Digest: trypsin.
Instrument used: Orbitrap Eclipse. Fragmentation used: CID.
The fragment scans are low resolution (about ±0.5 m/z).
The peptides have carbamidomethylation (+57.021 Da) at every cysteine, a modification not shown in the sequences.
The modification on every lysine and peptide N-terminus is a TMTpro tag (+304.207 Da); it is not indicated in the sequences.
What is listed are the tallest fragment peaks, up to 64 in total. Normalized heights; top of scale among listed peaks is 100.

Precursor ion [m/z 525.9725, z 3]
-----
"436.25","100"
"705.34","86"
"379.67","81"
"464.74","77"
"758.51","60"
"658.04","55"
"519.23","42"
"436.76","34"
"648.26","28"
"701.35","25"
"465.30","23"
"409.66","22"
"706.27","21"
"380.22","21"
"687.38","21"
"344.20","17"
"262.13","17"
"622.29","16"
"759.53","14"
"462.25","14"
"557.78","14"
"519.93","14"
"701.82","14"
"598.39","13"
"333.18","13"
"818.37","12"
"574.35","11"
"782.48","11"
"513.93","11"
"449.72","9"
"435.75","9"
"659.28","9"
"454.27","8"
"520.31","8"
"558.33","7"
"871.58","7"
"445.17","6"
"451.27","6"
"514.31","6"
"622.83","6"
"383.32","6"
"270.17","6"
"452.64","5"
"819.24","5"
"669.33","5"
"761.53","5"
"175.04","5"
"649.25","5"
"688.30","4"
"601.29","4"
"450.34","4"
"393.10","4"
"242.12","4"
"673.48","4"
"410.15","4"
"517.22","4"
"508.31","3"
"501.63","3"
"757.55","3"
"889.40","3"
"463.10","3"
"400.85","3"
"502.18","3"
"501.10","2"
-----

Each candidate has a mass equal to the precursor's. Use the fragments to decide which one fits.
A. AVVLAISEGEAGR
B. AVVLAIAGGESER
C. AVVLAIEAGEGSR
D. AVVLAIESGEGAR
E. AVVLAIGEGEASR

Option E.

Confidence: very strong, 99%
Peak labels:
y1: 175.04
y2: 262.13
y3: 333.18
y4: 462.25
y5: 519.23
y6: 648.26
y7: 705.34
y8: 818.37
y8(2+): 409.66
y9: 889.40
b3: 574.35
b4: 687.38
b5: 758.51
b6: 871.58
b6(2+): 436.25
b7(2+): 464.74
b9(2+): 557.78
b10(2+): 622.29
b11(2+): 658.04
b12(2+): 701.35
y7-H2O(2+) or b4(2+): 344.20
prec-H2O(3+): 519.93
y4 13C: 463.10
y6 13C: 649.25
y7 13C: 706.27
b5 13C: 759.53
y8 13C: 819.24